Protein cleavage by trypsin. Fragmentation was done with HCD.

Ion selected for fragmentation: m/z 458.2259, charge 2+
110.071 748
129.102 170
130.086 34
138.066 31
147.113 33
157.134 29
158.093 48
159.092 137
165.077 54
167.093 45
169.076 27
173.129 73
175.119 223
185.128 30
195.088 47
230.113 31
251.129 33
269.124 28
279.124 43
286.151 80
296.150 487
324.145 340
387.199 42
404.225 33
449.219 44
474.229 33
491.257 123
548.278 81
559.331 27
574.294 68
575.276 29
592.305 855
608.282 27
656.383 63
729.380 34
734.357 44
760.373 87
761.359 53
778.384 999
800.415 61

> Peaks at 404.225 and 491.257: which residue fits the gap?
Subtraction gives 87.032, which matches the residue mass of serine (S) (87.032).

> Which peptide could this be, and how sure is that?
* HWTSTQR | 99%

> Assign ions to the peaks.
110.071 -> H immonium | 158.093 -> y1-NH3 | 159.092 -> W immonium | 175.119 -> y1 | 230.113 -> internal TQ | 286.151 -> y2-NH3 | 296.150 -> a2 | 324.145 -> b2 | 387.199 -> y3-NH3 | 404.225 -> y3 | 449.219 -> precursor-H2O²⁺ | 474.229 -> y4-NH3 | 491.257 -> y4 | 574.294 -> y5-H2O | 575.276 -> y5-NH3 | 592.305 -> y5 | 760.373 -> y6-H2O | 761.359 -> y6-NH3 | 778.384 -> y6

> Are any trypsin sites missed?
Zero missed sites.

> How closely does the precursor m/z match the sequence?
With a calculated m/z of 458.2252, the error comes to +1.5 ppm.

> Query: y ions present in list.
y1, y3, y4, y5 and y6.

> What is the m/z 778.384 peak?
The ion observed at m/z 778.384 is y6. It represents the last 6 residues (WTSTQR), charge 1+.